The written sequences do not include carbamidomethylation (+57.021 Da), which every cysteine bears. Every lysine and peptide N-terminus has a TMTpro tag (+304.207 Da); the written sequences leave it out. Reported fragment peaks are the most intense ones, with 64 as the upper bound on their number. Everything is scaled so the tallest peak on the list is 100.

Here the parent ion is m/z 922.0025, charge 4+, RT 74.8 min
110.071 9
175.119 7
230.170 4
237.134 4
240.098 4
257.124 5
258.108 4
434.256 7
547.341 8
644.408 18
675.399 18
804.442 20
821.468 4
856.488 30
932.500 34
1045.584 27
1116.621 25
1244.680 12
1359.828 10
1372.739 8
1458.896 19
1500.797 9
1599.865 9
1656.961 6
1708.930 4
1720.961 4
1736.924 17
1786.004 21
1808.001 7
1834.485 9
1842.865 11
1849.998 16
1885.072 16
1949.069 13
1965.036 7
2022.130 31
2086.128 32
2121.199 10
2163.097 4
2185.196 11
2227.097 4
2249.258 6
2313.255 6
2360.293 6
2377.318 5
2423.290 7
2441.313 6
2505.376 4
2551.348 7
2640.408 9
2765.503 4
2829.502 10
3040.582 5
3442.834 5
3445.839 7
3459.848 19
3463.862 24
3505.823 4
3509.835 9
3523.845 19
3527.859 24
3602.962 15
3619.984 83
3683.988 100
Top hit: ELQEQLAQQQVHVEM[Oxidation]DVAKPDLTAALR
Confidence: firm, 99%
Molecular formula: C147[13C]14H268N40[15N]4O51S
Monoisotopic mass: 3683.9802 Da
Error: +0.2 ppm
Bond coverage: 19 of 26
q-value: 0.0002
Residues the ladder does not order: M15-D16, A18-K19, P20-D21, L22-L26
Matched peaks: immonium H 110.071; y1 175.119; internal VH 237.134; internal QE-H2O 240.098; internal QQ 257.124; internal QE 258.108; b1 434.256; b2 547.341; y6 644.408; b3 675.399; b4 804.442; y8 856.488; b5 932.500; b6 1045.584; b7 1116.621; b8 1244.680; y10 1359.828; b9 1372.739; y11 1458.896; b10 1500.797; b11 1599.865; y13-CH4SO 1656.961; a12 1708.930; y13 1720.961; b12 1736.924; y14-CH4SO 1786.004; y14 1849.998; y15-CH4SO 1885.072; y15 1949.069; b14 1965.036; y16-CH4SO 2022.130; y16 2086.128; y17-CH4SO 2121.199; b16-CH4SO 2163.097; y17 2185.196; b16 2227.097; y18-CH4SO 2249.258; y18 2313.255; y19-CH4SO 2377.318; y19-H2O 2423.290; y19 2441.313; y20-CH4SO 2505.376; y20-H2O 2551.348; y21 2640.408; b19-CH4SO 2765.503; b19 2829.502

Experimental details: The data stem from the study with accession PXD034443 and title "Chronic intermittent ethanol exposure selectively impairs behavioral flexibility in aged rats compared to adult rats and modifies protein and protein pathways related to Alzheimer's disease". Derived from Rattus norvegicus. Recorded for this sample: material: hippocampus; time: aged (70 weeks old at start); tmt mix: ethanol gavage and water gavage rats; fraction: 23. The digestion used trypsin. Measurements were performed with Q Exactive HF as the instrument.